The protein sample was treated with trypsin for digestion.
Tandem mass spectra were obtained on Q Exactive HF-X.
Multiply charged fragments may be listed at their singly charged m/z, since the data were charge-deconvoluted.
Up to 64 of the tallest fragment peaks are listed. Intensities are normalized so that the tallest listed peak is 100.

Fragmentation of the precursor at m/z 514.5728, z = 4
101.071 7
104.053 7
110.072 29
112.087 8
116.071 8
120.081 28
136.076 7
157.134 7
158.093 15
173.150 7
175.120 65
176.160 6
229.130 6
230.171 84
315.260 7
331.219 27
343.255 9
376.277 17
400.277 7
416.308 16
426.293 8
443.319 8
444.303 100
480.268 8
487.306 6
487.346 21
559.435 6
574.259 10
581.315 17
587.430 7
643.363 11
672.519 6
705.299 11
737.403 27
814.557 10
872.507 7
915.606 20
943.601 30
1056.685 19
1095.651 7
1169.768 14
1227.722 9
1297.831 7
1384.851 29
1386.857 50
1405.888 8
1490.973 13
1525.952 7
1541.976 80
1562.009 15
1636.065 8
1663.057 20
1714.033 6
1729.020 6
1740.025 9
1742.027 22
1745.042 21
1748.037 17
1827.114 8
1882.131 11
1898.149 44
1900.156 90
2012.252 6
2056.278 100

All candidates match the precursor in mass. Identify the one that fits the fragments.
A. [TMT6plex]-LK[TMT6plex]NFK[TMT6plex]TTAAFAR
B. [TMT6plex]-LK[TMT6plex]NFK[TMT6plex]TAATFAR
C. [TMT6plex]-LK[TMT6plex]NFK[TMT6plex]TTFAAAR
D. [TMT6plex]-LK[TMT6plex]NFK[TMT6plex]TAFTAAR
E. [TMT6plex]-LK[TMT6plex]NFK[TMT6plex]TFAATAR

Answer: B ([TMT6plex]-LK[TMT6plex]NFK[TMT6plex]TAATFAR). Matched ions (b and y): 5 for A, 7 for B, 4 for C, 5 for D and 4 for E.

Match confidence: 99%
Explained peaks:
175.120  y1
737.403  y7
343.255  b1
814.557  b3
1490.973  b7
1562.009  b8
1663.057  b9
158.093  y1-17
229.130  y2-17
315.260  a1
672.519  a2
112.087  imm(R-17)
120.081  imm(F)
230.171  tag ion